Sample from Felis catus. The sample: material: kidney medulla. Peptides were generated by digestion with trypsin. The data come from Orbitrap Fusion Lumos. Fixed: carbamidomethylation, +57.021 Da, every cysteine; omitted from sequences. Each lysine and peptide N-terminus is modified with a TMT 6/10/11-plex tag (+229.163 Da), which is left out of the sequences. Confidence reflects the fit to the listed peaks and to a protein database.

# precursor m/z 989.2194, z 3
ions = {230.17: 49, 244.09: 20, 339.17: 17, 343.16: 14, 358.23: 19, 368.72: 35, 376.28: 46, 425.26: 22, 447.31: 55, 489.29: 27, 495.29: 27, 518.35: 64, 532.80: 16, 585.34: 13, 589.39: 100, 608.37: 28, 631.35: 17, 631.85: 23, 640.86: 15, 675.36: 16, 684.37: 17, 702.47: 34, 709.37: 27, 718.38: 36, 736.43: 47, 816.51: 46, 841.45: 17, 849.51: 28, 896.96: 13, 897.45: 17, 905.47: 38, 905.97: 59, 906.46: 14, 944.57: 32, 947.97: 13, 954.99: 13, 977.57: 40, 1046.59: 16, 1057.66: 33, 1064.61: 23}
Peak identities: 376.28: y1 +K, 447.31: y2 +A, 518.35: y3 +A, 589.39: y4 +A, 702.47: y5 +I, 816.51: y6 +N, 944.57: y7 +Q, 1057.66: y8 +I, 358.23: b1 +Q, 495.29: b2 +H, 608.37: b3 +L, 736.43: b4 +Q, 368.72: b4 2+, 849.51: b5 +I, 425.26: b5 2+, 977.57: b6 +Q, 489.29: b6 2+, 1064.61: b7 +S, 532.80: b7 2+, 905.47: b14 2+, 954.99: b15 2+ +V, 1046.59: b7-H2O, 631.35: b9-H2O 2+, 675.36: b10-NH3 2+, 718.38: b11-H2O 2+, 896.96: b14-NH3 2+, 244.09: int NE, 343.16: int NEV, 230.17: whole tag, 631.85: b9-H2O 2+ 13C, 897.45: b14-NH3 2+ 13C, 905.97: b14 2+ 13C
Matches:
#1 QHLQIQSSQSSLNEVIQNIAAAK 99%
Elemental formula: C122[13C]8H219N35[15N]2O41
Precursor mass error: -1.2 ppm
Matched intensity: 89%
Backbone bonds with an ion: 16 of 22
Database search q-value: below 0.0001
From protein: Glycine N-acyltransferase-like protein (GLYAT, A0ABI7YFY7)
Protein positions: 99-121
Species: Felis catus
Measured neutral mass: 2964.636 Da
Stretches of unproven order: S8-E14